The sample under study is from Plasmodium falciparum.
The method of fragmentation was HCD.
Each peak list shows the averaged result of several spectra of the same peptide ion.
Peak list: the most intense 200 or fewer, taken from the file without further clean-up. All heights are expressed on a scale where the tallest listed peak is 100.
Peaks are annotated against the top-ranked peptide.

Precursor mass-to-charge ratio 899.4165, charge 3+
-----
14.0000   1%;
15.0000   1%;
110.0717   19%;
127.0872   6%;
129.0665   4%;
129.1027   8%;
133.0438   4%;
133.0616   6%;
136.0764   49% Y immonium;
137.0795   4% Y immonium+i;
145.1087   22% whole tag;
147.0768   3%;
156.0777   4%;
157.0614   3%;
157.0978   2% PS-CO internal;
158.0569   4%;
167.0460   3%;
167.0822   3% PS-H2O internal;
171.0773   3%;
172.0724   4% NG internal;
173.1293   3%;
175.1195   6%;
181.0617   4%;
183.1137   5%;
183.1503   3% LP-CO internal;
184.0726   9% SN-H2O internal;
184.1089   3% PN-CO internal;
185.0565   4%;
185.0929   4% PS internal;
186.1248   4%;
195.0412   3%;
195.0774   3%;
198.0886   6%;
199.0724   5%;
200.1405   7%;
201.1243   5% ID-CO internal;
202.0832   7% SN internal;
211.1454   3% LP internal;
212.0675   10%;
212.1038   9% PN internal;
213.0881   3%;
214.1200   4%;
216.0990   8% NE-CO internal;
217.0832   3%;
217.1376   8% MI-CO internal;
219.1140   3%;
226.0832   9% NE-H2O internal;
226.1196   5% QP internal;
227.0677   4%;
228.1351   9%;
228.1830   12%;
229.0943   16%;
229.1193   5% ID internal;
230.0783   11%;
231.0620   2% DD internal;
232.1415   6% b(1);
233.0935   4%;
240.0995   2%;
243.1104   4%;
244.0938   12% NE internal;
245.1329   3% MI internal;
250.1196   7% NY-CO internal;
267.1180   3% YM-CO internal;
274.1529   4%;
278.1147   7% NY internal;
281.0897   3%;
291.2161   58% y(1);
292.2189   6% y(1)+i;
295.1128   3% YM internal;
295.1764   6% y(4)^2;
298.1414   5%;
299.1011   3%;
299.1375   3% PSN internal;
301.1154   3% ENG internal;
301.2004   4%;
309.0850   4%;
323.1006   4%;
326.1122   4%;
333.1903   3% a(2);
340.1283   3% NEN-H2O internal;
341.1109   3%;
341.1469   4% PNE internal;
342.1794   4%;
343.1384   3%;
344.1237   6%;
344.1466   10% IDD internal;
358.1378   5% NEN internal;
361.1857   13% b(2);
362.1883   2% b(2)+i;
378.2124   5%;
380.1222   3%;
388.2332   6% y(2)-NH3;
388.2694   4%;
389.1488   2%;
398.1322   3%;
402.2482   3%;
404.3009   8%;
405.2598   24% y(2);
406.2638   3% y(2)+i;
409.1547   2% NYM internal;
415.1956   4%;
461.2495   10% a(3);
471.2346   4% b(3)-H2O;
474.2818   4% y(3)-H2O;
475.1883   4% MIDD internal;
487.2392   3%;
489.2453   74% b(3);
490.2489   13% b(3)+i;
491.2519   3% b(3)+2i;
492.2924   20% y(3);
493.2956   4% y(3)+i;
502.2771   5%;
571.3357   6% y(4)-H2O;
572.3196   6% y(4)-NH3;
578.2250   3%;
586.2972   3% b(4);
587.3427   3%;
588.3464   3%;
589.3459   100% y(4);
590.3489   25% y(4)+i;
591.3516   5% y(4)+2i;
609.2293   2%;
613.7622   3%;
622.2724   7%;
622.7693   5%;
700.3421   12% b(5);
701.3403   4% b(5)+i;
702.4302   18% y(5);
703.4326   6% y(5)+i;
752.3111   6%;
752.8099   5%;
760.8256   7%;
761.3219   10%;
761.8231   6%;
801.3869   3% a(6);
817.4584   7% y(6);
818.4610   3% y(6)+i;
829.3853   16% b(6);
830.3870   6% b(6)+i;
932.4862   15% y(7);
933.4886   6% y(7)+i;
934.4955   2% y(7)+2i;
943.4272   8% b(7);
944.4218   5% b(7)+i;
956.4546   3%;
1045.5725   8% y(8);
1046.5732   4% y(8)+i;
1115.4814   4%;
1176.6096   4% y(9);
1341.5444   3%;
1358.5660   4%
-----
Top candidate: (+144.10)-SEQPNENGNENYMIDDLPSNK(+144.10) - firm, 99%
Chemical formula: C106[13C]6H174N30[15N]2O43S | Theoretical neutral mass: 2695.2275 Da | Backbone bonds with an ion: 16 of 20